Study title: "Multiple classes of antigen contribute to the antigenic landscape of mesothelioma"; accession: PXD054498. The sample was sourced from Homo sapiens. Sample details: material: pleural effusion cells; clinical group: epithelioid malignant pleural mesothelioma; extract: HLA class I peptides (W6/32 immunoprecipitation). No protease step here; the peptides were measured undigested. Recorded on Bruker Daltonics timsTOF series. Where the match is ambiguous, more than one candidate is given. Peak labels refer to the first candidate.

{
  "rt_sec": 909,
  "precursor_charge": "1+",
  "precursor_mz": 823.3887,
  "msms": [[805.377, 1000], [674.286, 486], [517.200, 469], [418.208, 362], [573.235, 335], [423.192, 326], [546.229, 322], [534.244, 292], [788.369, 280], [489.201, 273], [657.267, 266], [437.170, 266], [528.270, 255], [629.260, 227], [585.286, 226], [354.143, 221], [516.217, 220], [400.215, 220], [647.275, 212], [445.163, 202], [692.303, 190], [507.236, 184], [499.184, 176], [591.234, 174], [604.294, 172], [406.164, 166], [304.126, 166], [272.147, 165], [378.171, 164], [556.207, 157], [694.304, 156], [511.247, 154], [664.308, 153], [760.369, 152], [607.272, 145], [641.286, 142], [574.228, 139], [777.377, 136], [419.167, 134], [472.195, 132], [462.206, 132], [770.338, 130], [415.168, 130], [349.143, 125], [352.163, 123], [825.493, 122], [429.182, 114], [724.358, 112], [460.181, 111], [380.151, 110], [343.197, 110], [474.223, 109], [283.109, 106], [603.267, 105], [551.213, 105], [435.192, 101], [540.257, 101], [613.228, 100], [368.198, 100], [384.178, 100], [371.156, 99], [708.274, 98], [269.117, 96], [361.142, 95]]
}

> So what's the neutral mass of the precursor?
822.381 Da, which is the difference m/z − 1.00728 multiplied by 1.

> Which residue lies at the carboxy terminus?
Leucine or isoleucine, i.e. L/I.

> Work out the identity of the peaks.
- 343.197: y(4)-H2O
- 378.171: a(4)
- 400.215: y(5)-H2O
- 406.164: b(4)
- 516.217: b(6)-H2O
- 517.200: b(6)-NH3
- 528.270: y(6)-H2O
- 534.244: b(6)
- 573.235: b(7)-H2O
- 574.228: b(7)-NH3
- 585.286: y(7)-H2O
- 591.234: b(7)
- 664.308: a(8)
- 674.286: b(8)-H2O
- 692.303: b(8)
- 805.377: precursor-H2O

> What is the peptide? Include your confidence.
{"GYGQGAGTL": "98%"}

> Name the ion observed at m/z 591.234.
The peak at m/z 591.234 is b(7): the first 7 residues (GYGQGAG), charge 1+.

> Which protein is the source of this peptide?
Cysteine and glycine-rich protein 1 (CSRP1, P21291), residues 72 to 80; the same sequence is also encoded elsewhere (other genes: 1).

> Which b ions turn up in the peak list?
b4, b6, b7 and b8.

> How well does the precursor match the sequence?
m/z (calc) = 823.3945; error = -7.0 ppm.